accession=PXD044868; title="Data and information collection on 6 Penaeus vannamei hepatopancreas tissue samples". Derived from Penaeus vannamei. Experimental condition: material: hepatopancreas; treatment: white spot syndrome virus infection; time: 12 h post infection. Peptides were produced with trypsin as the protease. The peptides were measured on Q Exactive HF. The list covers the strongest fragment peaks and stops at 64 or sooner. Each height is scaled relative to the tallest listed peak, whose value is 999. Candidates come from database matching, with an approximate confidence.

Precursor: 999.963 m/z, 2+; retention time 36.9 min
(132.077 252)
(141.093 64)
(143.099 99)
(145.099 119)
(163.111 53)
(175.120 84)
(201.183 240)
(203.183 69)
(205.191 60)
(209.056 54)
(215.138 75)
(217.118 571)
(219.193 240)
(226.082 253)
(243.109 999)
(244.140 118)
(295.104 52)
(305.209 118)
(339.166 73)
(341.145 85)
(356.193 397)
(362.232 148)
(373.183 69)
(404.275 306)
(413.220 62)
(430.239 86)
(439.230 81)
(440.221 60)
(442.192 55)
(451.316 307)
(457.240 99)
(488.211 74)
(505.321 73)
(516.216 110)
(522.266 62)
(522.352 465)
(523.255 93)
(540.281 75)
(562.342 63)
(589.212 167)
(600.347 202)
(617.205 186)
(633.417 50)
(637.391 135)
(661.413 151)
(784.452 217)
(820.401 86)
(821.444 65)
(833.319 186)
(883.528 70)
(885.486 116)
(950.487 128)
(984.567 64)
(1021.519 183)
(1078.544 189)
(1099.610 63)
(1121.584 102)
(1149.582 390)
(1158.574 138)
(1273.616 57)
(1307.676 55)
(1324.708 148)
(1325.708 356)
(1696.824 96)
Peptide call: [iTRAQ8plex]-VTGVC[Carbamidomethyl]EAGATC[Carbamidomethyl]VVDC[Carbamidomethyl]P
Reliability: 99%
PTMs: an iTRAQ 8-plex tag on the N-terminus, carbamidomethylation on C5, carbamidomethylation on C11 and carbamidomethylation on C15
Calculated mass: 1997.9163 Da
Share of listed intensity explained: 18%
Bond coverage: 9 of 15
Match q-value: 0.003
Protein's organism: Penaeus vannamei
Neutral mass: 1997.911 Da
Order not fixed by the main ion series: T10-P16
Ion assignments: 404.275 -> b1 +[iTRAQ8plex]-V; 505.321 -> b2 +T; 562.342 -> b3 +G; 661.413 -> b4 +V; 821.444 -> b5 +C[Carbamidomethyl]; 950.487 -> b6 +E; 1021.519 -> b7 +A; 1078.544 -> b8 +G; 1149.582 -> b9 +A; 633.417 -> a4; 1121.584 -> a9; 305.209 -> whole tag